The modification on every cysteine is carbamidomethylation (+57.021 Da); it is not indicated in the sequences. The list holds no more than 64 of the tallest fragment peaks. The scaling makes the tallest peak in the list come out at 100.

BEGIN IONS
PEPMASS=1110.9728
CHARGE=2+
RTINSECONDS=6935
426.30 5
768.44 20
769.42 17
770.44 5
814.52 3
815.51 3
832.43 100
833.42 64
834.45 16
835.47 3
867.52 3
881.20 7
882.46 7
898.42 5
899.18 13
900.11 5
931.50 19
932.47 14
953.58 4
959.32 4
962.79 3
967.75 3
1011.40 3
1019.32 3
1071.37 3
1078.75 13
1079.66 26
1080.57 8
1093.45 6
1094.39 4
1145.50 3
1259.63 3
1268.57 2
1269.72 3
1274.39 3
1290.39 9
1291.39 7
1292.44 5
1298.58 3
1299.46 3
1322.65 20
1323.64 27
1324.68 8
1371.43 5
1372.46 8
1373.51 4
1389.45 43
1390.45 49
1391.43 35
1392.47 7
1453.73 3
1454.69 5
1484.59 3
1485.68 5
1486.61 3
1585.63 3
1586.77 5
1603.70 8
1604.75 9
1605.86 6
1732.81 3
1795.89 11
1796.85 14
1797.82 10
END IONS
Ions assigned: 832.43 y8, 833.42 y8 13C, 881.20 b7-H2O, 899.18 b7, 900.11 b7 13C, 931.50 y9, 932.47 y9 13C, 1290.39 b10, 1291.39 b10 13C, 1322.65 y12, 1371.43 b11-H2O, 1372.46 b11-NH3, 1373.51 b11-NH3 13C, 1389.45 b11, 1453.73 y13
Likeliest peptide: TGECCCMPFFVPGGTVVM[+15.9949]R [90%]
Modified residues: oxidation on M18 | Molecular formula: C93H145N25O28S5 | Theoretical neutral mass: 2219.9294 Da | Intensity explained: 44% | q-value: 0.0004

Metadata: organism=Magallana gigas. Protease: trypsin. The spectra were recorded with CID fragmentation. Expect fragment mass errors of up to 0.5 m/z.